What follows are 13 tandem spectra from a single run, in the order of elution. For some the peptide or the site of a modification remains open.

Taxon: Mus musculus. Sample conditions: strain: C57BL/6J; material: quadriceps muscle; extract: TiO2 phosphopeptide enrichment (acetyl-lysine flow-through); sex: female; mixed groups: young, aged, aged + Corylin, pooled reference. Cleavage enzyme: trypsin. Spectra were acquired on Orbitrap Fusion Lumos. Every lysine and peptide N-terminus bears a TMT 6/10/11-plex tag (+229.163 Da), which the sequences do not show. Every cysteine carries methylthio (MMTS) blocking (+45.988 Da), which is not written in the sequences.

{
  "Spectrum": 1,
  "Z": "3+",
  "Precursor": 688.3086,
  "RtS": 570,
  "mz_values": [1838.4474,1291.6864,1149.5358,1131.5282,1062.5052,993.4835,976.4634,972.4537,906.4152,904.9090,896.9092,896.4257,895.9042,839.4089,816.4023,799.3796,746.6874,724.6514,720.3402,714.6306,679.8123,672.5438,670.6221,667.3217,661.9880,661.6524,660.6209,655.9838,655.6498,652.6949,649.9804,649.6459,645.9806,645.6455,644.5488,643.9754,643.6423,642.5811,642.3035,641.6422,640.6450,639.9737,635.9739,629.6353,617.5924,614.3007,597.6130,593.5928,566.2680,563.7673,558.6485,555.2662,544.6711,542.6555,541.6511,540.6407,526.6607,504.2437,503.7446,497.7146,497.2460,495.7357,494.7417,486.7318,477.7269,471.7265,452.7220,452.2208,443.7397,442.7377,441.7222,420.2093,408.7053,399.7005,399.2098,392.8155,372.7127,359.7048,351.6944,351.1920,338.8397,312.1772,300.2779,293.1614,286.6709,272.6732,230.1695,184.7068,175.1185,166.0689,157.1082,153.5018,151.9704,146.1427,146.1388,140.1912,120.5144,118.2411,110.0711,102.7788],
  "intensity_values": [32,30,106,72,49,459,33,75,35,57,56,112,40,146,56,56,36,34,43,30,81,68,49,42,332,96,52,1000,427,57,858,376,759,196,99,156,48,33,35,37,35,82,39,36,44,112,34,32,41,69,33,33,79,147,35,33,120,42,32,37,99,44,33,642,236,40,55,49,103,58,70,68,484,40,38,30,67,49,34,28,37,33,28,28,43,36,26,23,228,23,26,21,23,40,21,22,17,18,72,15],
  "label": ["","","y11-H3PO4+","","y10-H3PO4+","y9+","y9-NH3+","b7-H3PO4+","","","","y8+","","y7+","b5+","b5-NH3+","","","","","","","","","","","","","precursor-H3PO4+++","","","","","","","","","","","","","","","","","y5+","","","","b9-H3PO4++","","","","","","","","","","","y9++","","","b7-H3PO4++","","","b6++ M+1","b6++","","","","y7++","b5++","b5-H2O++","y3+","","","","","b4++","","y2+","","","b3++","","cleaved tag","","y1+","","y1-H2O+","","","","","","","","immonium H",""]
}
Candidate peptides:
1) GREEDSS[+79.9663]PGPQSQSHR (0.99)
Modified residues: phosphorylation on S7; Monoisotopic mass: 2061.9068 Da; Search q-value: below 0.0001; Residues whose order the peaks leave open: G1-E3, P10-Q11, S12-Q13

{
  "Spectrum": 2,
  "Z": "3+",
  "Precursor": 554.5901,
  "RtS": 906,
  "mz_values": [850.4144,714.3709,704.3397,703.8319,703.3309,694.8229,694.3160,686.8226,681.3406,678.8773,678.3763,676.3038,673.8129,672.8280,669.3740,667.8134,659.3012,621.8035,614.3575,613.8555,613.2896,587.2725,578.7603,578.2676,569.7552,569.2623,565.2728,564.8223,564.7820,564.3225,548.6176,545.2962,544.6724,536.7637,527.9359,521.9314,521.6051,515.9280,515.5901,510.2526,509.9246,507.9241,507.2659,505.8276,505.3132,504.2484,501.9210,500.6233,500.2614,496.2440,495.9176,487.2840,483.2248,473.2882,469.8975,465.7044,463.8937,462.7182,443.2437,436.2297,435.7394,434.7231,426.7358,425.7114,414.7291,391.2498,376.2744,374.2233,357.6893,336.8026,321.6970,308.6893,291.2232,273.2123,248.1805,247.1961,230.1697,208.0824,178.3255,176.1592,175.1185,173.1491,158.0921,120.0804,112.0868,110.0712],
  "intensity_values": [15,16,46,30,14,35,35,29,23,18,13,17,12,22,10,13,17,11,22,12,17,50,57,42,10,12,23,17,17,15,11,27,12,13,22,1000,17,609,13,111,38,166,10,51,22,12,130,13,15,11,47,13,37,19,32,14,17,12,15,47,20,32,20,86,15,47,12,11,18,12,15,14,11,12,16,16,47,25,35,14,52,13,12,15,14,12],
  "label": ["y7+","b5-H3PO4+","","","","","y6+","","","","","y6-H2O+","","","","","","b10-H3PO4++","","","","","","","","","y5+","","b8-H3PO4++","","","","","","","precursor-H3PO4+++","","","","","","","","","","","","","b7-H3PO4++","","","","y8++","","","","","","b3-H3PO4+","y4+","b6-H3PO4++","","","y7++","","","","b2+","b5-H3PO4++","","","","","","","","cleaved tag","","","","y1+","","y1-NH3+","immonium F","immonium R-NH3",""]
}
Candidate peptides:
1) SGS[+79.9663]RDREEGGFR (0.85)
2) S[+79.9663]GSRDREEGGFR (0.15)
The site of the modification is ambiguous.
Modified residues: phosphorylation on S3; Monoisotopic mass: 1660.7522 Da; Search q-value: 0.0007; Residues whose order the peaks leave open: S1-G2, S3-R4, G9-F11

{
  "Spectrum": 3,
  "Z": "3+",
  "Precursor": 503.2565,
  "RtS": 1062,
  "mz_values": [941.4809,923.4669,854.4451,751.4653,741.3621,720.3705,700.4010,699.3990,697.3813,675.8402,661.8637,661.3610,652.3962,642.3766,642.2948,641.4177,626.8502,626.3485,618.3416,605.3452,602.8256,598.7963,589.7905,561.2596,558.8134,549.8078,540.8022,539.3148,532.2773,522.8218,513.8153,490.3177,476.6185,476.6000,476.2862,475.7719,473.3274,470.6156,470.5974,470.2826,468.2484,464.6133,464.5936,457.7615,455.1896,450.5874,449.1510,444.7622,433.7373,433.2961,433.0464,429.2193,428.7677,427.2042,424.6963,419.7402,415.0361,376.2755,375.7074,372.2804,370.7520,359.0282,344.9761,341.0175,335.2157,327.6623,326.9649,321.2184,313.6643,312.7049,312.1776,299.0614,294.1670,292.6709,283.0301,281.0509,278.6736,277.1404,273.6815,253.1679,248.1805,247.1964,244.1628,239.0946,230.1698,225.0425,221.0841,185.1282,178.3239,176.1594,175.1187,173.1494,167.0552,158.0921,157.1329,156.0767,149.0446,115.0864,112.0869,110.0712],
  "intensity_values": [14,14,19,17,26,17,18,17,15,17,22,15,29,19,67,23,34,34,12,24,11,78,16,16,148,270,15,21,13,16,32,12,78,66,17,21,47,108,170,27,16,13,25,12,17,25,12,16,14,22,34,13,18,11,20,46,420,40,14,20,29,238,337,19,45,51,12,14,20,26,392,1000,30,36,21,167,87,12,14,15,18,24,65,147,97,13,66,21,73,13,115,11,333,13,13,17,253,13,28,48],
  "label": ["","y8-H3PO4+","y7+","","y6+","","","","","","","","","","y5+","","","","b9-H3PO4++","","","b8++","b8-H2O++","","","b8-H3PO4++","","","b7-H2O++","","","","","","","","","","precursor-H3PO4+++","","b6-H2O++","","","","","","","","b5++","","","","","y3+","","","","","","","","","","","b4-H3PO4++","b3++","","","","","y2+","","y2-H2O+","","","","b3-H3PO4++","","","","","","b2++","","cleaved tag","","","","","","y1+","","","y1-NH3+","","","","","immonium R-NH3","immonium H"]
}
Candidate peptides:
1) TRS[+79.9663]LVSQDHR (0.90)
2) T[+79.9663]RSLVSQDHR (0.10)
The site of the modification is ambiguous.
Modified residues: phosphorylation on S3; Monoisotopic mass: 1506.7507 Da; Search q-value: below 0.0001; Residues whose order the peaks leave open: T1-R2, S6-Q7

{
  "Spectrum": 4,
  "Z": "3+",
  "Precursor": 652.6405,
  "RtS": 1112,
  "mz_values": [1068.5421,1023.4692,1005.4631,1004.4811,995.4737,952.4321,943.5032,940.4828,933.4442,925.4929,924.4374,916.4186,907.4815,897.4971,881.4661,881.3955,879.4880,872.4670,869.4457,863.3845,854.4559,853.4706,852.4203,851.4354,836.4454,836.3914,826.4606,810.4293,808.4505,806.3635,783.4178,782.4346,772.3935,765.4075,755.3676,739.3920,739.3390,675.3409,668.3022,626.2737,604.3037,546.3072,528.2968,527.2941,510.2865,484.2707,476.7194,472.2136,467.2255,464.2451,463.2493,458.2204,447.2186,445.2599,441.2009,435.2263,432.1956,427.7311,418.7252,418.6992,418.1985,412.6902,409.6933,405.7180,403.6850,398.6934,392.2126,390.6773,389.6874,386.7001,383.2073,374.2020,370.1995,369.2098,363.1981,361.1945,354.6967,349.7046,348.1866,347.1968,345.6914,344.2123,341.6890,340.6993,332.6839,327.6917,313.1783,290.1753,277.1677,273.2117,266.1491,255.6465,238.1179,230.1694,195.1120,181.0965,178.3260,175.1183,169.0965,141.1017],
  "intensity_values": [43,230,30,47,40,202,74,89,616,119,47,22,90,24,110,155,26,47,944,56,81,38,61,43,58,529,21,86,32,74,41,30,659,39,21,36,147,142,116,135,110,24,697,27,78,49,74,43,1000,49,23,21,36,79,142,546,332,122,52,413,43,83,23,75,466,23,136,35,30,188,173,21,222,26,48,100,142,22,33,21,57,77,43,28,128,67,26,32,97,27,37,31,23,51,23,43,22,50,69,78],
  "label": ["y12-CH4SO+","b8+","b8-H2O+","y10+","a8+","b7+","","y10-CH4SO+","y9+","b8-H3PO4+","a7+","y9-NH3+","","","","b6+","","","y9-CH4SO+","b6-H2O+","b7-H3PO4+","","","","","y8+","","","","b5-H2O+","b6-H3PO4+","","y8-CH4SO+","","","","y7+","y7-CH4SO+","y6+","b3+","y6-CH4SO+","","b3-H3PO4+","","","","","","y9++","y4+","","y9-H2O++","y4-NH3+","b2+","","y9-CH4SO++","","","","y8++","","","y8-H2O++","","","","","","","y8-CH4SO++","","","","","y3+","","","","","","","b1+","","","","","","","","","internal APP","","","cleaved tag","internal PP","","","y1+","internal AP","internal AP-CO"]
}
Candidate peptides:
1) NTT[+79.9663]PTGAAPPAGM[+15.9949]TSTR (0.98)
Modified residues: phosphorylation on T3 and oxidation on M13; Monoisotopic mass: 1954.9022 Da; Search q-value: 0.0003; Residues whose order the peaks leave open: P4-G6, G12-M13, S15-T16

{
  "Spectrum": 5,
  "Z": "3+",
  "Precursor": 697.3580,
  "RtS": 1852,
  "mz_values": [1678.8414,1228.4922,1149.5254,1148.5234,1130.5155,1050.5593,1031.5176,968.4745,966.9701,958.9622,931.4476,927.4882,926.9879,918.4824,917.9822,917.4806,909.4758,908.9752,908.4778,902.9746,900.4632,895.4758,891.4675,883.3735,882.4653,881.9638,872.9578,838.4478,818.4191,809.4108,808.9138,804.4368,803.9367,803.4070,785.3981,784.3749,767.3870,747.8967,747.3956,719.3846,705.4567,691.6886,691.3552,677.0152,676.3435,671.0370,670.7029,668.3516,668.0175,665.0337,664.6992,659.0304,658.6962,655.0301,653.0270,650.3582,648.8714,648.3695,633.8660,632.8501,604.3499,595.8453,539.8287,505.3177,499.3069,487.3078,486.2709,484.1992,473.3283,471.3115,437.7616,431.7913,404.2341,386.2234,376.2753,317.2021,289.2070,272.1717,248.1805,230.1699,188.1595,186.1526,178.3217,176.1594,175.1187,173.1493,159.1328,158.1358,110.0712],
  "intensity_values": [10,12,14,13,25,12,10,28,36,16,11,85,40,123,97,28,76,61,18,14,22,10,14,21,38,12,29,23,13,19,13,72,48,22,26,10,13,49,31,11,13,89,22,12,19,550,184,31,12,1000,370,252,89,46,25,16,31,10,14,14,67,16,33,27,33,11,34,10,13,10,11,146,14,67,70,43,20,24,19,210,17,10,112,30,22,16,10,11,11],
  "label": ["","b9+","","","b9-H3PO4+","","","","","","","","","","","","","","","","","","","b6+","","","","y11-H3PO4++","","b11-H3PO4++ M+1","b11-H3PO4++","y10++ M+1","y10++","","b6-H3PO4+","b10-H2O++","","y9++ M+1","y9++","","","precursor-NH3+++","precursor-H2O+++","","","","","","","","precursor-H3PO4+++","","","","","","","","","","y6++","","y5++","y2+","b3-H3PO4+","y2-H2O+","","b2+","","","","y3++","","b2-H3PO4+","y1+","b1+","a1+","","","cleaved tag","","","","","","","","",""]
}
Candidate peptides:
1) SS[+79.9663]LGNDETDKEK (0.99)
Modified residues: phosphorylation on S2; Monoisotopic mass: 2089.0549 Da; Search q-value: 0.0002; Residues whose order the peaks leave open: G4-D6, T8-D9

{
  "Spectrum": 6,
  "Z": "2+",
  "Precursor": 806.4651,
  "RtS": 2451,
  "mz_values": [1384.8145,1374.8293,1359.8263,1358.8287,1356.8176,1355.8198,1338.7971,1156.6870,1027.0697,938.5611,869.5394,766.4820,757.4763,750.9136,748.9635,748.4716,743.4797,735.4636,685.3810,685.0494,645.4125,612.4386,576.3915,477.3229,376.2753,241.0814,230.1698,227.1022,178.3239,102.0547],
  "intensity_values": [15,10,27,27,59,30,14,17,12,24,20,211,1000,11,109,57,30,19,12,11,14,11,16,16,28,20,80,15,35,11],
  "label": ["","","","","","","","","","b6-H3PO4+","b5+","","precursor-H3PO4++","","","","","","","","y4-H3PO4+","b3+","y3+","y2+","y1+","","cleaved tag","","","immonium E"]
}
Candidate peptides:
1) LLRQES[+79.9663]VTK (0.99)
Modified residues: phosphorylation on S6; Monoisotopic mass: 1610.9163 Da; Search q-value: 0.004; Residues whose order the peaks leave open: L1-R3, Q4-E5

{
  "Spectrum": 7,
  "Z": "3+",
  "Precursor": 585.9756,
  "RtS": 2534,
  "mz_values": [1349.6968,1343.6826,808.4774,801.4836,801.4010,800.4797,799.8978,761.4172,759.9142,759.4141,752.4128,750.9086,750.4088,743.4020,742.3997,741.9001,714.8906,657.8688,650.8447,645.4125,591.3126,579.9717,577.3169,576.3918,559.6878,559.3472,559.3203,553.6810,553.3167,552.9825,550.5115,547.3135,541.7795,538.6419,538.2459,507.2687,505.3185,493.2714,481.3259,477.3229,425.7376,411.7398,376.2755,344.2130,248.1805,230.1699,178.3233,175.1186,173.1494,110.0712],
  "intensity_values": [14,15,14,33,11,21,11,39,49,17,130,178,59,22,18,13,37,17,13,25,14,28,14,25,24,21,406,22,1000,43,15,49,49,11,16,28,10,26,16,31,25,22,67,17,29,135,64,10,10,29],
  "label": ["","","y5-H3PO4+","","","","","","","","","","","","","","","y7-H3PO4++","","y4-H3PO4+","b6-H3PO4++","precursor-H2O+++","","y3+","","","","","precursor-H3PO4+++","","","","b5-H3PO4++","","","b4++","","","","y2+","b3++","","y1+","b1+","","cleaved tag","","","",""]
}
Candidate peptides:
1) NCKYS[+79.9663]VTK (0.99)
Modified residues: phosphorylation on S5; Monoisotopic mass: 1754.9069 Da; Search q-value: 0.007; Residues whose order the peaks leave open: C2-K3

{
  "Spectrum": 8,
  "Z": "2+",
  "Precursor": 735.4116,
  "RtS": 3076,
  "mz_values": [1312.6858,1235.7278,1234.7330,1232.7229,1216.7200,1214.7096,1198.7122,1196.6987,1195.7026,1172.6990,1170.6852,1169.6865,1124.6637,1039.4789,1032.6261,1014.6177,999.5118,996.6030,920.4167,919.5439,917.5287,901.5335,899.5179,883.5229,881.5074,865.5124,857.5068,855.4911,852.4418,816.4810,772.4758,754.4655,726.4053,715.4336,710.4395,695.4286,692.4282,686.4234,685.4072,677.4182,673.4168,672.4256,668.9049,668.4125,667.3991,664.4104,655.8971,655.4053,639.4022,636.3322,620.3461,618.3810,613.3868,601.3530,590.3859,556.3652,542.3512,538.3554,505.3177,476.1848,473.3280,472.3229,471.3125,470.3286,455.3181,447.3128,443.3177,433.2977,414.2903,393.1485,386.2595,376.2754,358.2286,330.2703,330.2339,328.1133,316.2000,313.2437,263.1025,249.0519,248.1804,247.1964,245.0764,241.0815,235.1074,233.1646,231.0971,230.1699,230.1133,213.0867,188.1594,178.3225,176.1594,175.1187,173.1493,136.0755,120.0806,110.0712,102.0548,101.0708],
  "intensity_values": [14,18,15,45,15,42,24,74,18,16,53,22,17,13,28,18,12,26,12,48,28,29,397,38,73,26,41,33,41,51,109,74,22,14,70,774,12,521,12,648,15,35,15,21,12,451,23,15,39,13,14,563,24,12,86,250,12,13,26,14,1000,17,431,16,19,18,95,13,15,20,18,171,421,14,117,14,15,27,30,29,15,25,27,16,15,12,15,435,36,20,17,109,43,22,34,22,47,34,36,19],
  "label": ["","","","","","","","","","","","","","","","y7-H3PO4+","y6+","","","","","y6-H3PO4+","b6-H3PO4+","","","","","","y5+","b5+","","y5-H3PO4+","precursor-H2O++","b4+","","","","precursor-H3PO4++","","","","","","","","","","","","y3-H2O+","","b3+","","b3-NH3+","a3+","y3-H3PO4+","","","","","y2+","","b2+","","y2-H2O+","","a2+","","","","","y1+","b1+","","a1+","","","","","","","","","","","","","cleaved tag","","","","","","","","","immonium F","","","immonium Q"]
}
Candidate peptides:
1) QIFPTT[+79.9663]PK (0.99)
Modified residues: phosphorylation on T6; Monoisotopic mass: 1468.8097 Da; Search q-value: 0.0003; Residues whose order the peaks leave open: none

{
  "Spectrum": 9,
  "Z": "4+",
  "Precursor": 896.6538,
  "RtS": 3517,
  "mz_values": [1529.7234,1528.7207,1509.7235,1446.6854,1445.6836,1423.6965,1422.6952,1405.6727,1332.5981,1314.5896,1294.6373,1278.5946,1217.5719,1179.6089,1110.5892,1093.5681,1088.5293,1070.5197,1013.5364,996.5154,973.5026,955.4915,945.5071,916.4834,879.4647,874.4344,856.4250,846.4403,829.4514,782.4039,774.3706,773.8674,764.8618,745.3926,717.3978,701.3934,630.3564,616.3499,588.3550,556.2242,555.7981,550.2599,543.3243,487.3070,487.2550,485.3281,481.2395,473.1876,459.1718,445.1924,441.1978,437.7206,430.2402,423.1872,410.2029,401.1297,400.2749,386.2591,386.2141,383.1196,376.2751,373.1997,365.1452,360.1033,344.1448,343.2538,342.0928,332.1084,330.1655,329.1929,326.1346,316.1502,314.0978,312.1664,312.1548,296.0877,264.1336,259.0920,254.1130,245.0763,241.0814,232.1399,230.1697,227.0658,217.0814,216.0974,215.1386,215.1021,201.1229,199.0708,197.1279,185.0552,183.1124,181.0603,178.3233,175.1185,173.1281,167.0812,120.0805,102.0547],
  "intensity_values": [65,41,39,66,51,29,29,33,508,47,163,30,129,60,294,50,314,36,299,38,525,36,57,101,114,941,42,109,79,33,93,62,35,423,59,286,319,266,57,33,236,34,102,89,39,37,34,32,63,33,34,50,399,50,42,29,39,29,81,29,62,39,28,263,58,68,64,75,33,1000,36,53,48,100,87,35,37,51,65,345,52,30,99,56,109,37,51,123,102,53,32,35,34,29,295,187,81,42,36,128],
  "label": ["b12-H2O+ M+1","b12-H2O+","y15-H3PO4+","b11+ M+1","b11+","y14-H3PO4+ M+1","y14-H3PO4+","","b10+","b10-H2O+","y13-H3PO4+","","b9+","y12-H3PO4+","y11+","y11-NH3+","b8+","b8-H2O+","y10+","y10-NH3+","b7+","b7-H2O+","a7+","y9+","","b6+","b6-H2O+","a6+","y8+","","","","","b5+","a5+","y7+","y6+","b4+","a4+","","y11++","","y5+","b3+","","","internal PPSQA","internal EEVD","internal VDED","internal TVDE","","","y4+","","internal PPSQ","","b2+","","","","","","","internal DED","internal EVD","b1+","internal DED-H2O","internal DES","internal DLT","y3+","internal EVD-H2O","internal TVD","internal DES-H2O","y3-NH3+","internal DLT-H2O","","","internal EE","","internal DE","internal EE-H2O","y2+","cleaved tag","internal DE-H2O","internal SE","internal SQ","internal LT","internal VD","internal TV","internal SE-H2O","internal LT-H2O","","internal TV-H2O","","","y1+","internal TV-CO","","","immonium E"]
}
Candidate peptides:
1) LGSEEEVDEDLTVDESSQDS[+79.9663]PPSQASLTPGR (0.98)
Modified residues: phosphorylation on S20; Monoisotopic mass: 3582.5937 Da; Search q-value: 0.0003; Residues whose order the peaks leave open: T12-S20

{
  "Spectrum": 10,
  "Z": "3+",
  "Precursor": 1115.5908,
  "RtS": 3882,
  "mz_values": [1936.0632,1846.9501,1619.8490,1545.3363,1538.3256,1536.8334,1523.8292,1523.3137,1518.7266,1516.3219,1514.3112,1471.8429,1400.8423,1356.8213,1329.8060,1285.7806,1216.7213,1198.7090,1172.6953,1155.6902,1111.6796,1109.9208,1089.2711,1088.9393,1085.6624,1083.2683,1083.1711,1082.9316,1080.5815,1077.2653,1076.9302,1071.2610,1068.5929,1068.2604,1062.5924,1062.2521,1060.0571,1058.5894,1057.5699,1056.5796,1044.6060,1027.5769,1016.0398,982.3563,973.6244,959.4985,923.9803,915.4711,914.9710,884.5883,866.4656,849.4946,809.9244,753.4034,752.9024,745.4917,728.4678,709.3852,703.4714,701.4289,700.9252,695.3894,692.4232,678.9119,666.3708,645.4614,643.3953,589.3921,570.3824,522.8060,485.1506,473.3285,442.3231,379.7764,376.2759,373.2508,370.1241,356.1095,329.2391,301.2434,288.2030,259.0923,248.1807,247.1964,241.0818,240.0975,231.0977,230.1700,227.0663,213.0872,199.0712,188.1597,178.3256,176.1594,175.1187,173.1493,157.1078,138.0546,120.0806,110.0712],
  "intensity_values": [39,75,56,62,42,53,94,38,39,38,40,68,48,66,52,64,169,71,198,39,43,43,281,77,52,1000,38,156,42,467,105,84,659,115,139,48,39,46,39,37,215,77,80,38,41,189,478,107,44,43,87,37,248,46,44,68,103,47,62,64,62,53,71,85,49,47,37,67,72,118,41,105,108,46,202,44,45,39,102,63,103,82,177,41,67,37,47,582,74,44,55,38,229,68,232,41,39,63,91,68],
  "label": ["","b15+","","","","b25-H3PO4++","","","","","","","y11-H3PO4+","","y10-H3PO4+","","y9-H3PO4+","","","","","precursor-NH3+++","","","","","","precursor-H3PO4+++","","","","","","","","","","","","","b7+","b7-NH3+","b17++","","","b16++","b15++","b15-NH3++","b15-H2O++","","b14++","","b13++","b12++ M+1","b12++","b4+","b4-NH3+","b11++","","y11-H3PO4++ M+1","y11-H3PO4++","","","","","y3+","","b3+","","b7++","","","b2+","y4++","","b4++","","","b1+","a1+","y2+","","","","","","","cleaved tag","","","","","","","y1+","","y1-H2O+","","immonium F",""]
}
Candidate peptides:
1) VLFRPSDATNSSNLDALSSNTS[+79.9663]LKLR (0.35)
2) VLFRPSDATNSSNLDALSS[+79.9663]NTSLKLR (0.30)
3) VLFRPSDATNSSNLDALSSNT[+79.9663]SLKLR (0.20)
4) VLFRPSDATNSSNLDALS[+79.9663]SNTSLKLR (0.10)
The site of the modification is ambiguous.

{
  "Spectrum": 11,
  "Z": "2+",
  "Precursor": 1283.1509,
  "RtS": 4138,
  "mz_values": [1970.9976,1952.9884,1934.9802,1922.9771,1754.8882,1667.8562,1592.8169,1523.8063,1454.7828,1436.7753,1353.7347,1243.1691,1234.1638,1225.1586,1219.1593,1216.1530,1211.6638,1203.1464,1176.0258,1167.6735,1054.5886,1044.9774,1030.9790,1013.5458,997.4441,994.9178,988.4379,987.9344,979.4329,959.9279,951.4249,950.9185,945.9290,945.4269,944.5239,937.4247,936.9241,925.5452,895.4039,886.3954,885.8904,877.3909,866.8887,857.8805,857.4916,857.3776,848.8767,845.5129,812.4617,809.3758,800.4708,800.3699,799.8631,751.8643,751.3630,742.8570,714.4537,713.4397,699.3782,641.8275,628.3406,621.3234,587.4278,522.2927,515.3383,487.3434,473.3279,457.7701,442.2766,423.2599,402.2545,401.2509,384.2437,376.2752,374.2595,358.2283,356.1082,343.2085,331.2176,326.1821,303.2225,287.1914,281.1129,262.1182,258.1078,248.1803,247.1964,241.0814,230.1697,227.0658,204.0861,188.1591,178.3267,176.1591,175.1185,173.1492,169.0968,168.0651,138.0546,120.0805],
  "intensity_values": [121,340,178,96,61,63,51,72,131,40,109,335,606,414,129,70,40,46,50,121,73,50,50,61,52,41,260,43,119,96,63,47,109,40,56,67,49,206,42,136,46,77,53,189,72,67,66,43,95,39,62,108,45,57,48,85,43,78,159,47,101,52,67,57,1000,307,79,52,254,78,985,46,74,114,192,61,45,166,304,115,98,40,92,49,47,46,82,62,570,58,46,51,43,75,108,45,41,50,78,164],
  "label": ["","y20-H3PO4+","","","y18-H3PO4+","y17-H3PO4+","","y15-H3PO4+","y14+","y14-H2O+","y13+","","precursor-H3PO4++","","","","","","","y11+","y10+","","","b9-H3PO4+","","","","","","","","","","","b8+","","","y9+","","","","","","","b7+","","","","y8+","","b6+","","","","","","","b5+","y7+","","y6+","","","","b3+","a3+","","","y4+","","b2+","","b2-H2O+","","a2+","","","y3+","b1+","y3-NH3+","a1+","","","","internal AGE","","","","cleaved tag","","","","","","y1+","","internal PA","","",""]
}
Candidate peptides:
1) TALPTSGSS[+79.9663]TGELELLAGEVPAR (0.98)
Modified residues: phosphorylation on S9; Monoisotopic mass: 2564.2938 Da; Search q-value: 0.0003; Residues whose order the peaks leave open: P4-T5, G11-E12, G18-E19, P21-A22

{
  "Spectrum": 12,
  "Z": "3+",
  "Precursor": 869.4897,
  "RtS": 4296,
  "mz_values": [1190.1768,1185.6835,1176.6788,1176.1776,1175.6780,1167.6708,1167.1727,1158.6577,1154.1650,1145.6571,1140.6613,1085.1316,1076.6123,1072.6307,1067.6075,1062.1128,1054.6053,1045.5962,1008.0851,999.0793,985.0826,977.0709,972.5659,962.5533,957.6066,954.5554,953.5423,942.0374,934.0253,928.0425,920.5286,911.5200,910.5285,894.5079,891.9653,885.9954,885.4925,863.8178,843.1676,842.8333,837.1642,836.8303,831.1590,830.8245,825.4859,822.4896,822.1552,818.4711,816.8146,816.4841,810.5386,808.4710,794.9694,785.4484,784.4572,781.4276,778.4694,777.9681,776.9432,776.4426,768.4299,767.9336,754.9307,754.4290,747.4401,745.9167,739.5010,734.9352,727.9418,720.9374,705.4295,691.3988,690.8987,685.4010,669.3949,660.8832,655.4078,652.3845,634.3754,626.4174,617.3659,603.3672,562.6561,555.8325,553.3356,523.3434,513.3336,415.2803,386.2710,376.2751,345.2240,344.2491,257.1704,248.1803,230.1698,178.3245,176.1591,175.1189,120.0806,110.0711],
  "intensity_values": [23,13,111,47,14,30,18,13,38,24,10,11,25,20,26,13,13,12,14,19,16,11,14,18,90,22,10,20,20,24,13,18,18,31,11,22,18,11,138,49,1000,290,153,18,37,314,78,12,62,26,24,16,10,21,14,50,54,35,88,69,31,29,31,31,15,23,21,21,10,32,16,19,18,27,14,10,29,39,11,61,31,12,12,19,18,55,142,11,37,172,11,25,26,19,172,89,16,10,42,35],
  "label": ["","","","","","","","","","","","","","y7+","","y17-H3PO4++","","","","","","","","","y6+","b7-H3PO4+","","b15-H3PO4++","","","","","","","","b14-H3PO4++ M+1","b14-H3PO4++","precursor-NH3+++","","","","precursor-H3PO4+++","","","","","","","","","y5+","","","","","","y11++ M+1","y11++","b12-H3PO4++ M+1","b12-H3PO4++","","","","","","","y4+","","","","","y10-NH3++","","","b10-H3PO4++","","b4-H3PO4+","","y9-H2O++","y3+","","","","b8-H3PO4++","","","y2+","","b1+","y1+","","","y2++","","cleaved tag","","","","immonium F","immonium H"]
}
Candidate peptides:
1) RVTS[+79.9663]IADRLNVDFALIHK (0.60)
2) RVT[+79.9663]SIADRLNVDFALIHK (0.40)
The site of the modification is ambiguous.

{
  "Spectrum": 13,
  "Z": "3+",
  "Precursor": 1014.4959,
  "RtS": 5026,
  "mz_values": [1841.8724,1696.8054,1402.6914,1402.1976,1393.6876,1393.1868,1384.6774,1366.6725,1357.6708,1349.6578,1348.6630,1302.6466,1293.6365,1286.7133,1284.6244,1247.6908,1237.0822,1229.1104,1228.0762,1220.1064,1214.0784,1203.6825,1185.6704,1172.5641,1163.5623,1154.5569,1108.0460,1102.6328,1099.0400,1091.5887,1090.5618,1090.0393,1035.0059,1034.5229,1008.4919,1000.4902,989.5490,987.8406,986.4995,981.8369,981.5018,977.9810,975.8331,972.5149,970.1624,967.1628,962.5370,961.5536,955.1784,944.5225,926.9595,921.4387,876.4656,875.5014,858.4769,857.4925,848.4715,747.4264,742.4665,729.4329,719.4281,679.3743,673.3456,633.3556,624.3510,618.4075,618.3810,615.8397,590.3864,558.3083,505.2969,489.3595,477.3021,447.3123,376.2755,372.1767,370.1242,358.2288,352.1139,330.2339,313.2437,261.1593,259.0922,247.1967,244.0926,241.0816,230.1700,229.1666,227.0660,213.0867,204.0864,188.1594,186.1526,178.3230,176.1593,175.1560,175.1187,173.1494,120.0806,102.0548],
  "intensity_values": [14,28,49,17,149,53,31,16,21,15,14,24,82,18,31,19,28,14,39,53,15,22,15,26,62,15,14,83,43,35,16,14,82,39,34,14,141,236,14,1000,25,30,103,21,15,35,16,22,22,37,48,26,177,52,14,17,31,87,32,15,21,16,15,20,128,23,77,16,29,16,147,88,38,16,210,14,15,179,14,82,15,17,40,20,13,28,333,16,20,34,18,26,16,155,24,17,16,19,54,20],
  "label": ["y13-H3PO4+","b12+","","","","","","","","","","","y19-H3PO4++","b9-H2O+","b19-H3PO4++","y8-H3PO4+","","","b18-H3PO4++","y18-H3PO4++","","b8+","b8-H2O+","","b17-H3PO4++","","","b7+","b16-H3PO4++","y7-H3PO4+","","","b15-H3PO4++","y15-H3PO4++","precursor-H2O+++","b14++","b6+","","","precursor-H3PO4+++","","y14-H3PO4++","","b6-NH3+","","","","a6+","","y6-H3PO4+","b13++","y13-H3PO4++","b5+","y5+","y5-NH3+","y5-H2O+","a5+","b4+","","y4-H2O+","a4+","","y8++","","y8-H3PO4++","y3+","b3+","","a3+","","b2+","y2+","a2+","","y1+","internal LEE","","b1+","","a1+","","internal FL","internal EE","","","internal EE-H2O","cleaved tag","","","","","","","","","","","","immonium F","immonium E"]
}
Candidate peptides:
1) QFLEELLTTQCDRFS[+79.9663]QEEIK (0.98)
Modified residues: phosphorylation on S15; Monoisotopic mass: 3040.4693 Da; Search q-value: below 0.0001; Residues whose order the peaks leave open: T9-D12, Q16-E17